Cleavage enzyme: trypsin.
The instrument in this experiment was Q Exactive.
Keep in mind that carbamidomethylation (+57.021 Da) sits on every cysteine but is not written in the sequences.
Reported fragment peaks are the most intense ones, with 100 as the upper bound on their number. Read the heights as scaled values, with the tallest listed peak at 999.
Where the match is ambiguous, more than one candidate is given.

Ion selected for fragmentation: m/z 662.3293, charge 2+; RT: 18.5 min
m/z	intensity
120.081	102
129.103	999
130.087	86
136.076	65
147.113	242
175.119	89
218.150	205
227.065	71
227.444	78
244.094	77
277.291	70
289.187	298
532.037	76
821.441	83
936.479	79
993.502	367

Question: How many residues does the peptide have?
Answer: Residues: 13.

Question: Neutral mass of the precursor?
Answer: 1322.644 Da, the result of (m/z minus 1.00728) times 2.

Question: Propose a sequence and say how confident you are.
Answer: SDKGDFNTAVAAK - 99%

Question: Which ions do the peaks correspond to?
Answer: immonium F = 120.081, y1-H2O+ = 129.103, y1-NH3+ = 130.087, y1+ = 147.113, y2+ = 218.150, y3+ = 289.187, y9+ = 936.479, y10+ = 993.502

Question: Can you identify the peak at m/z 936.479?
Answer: The ion y9+ accounts for m/z 936.479: the last 9 residues (DFNTAVAAK), charge 1+.

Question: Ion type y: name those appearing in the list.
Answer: y1, y2, y3, y9 and y10.

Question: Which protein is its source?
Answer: Endonuclease (Pden_2088, A1B3T6), residues 227 to 239.